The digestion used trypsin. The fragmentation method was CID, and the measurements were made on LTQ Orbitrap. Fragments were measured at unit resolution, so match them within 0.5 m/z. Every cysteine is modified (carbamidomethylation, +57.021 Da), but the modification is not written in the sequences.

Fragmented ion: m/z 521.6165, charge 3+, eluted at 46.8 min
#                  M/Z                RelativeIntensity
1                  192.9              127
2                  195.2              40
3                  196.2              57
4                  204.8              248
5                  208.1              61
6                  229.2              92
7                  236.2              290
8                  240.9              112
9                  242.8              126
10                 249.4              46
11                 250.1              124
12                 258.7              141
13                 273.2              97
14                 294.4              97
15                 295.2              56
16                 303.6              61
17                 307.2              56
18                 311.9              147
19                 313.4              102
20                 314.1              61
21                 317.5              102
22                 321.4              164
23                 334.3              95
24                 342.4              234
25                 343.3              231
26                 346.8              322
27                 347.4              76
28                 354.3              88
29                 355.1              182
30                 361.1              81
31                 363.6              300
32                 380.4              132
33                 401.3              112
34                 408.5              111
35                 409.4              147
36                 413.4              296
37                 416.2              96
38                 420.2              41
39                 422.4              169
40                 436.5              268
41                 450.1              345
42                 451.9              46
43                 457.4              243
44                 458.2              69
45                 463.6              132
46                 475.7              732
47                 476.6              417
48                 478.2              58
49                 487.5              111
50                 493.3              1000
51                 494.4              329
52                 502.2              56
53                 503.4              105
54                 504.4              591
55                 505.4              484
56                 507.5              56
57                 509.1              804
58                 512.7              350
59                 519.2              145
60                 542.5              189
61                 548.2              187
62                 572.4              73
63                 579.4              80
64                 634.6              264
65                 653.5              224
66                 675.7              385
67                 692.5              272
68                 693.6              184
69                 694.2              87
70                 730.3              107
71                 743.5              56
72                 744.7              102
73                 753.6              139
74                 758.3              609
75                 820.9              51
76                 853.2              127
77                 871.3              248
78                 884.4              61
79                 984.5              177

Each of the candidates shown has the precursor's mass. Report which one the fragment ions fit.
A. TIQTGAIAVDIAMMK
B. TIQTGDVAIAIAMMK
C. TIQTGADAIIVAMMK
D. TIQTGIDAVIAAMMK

C (TIQTGADAIIVAMMK).

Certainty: 0.95
Matched peaks: [(579.4, "y5+"), (692.5, "y6+"), (346.8, "y6++"), (572.4, "b6+"), (758.3, "b8+"), (871.3, "b9+"), (436.5, "b9++"), (984.5, "b10+"), (542.5, "b11++"), (634.6, "b13-H2O++")]